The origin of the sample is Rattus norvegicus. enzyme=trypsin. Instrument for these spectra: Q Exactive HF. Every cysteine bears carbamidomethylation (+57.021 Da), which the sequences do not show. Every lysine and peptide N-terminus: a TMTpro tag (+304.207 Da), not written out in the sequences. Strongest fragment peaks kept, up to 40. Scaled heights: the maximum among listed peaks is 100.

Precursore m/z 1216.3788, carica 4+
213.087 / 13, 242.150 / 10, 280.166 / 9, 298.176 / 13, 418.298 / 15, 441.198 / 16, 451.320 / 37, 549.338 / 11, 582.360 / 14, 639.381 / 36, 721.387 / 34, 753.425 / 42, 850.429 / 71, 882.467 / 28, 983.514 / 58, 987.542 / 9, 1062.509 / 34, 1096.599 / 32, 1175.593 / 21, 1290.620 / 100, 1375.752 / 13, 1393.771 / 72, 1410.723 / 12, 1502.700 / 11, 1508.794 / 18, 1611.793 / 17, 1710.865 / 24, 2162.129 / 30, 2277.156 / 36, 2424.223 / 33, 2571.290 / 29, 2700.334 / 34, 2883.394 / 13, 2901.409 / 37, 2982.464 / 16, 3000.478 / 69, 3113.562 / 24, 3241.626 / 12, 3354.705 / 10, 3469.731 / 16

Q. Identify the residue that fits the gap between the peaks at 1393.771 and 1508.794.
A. The two peaks differ by 115.023; this matches aspartate (D), residue mass 115.027.

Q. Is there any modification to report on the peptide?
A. None to report.

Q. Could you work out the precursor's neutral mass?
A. Result 4861.486 Da; calc: (m/z − 1.00728) × 4.

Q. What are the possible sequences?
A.
1. LMGDEPDLDPDINKDFFESNVLQLDPSLLTENGMK, probability 99%

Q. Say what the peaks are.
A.
ion	m/z
int. PD	213.087
int. LQ	242.150
int. PSL-H2O	280.166
int. PSL	298.176
b1	418.298
int. PDLD	441.198
y1	451.320
b2	549.338
y2	582.360
y3	639.381
b4	721.387
y4	753.425
b5	850.429
y5	882.467
y6	983.514
int. PDINKD	987.542
b7	1062.509
y7	1096.599
b8	1175.593
b9	1290.620
y10-H2O	1375.752
y10	1393.771
b11	1502.700
y11	1508.794
b14	2162.129
b15	2277.156
b16	2424.223
b17	2571.290
b18	2700.334
b20-H2O	2883.394
b20	2901.409
b21-H2O	2982.464
b21	3000.478
b22	3113.562
b23	3241.626
b24	3354.705
b25	3469.731

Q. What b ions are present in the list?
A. b1, b2, b4, b5, b7, b8, b9, b11, b14, b15, b16, b17, b18, b20, b21, b22, b23, b24 and b25.

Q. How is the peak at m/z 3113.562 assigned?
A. Peak m/z 3113.562 -> b22: the first 22 residues (LMGDEPDLDPDINKDFFESNVL), charge 1+.

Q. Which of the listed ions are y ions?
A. y1, y2, y3, y4, y5, y6, y7, y10 and y11.

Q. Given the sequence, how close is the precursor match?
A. The calculated m/z is 1216.3789, so the error is -0.1 ppm.